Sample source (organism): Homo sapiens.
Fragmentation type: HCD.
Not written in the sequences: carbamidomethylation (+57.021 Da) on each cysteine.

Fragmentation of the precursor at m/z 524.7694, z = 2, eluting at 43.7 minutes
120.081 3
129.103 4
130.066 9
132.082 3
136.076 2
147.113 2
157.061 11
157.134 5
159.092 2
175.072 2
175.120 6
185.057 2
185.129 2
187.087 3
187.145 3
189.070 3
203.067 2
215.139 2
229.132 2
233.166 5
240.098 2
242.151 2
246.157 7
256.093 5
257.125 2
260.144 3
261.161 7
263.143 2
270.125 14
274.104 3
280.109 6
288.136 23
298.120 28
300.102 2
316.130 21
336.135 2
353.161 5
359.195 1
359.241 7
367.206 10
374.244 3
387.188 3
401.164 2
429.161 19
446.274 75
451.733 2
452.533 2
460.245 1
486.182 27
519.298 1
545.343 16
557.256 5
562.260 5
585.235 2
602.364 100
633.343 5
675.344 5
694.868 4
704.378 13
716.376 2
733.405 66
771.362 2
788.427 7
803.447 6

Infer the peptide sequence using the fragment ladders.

The precursor is at m/z 524.7694, its charge is 2+, and its neutral mass is 1047.524 Da.

We read the y series from the C-terminus, starting from water plus a proton (19.018):
y1 175.120: +156.102 = R
y2 246.157: +71.037 = A
y3 359.241: +113.084 = L/I
y4 446.274: +87.033 = S
y5 545.343: +99.069 = V
y6 602.364: +57.021 = G
y7 733.405: +131.041 = M
Going from the last y ion to the whole peptide (MH+): 315.13 = a gap consistent with E + W

Result: {315.13}MGVSLAR, incomplete where a mass is shown. Leu and Ile weigh the same, so both are written L.

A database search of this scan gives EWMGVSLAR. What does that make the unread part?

315.13: EW, 315.122 by calculation
Peptide mass: 1047.517 Da (calculated).

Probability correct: 0.99
Matched peaks: y1 +R (175.120) | y2 +A (246.157) | y3 +L (359.241) | y4 +S (446.274) | y5 +V (545.343) | y6 +G (602.364) | y7 +M (733.405) | y7²⁺ (367.206) | y8²⁺ +W (460.245) | b2 +EW (316.130) | y2-NH3 (229.132) | y7-NH3 (716.376) | y8-NH3²⁺ (451.733) | b2-H2O (298.120) | b3-H2O (429.161) | b4-H2O (486.182) | a2 (288.136) | int(LA-CO) (157.134) | int(LA) (185.129) | int(MG) (189.070) | Imm-W (159.092)